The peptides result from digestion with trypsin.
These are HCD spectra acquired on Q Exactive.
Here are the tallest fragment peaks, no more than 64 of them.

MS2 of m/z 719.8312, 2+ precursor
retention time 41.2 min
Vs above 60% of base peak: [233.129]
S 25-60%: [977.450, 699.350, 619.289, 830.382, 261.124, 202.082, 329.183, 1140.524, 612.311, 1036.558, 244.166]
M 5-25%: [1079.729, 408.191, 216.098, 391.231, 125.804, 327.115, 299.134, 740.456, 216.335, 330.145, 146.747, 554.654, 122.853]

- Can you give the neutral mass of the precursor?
  The value is 1437.648 Da, the product of (m/z − 1.00728) and 2.

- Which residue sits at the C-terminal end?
  That is lysine (K).

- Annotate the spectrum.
  y(6) 612.31
y(7) +S 699.35
y(8) +M 830.38
y(9) +F 977.45
y(10) +Y 1140.52
y(11) 2+ +P 619.29
b(2) +SN 202.08
b(3) +P 299.13
internal SQ 216.10
internal PY-CO 233.13
internal PY 261.12
internal PYF 408.19

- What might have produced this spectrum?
  SNPYFMSGANSQK(+8)
P(correct): 99%
Competing matches: none in contention

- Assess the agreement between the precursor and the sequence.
  The calculated m/z is 719.8292, so the error is +2.8 ppm.

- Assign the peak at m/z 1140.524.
  The ion at m/z 1140.524 is y(10), corresponding to the last 10 residues (YFMSGANSQK), charge 1+.

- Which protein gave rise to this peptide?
  Solute carrier family 15 member 1 (SLC15A1, P46059), residues 694 to 706.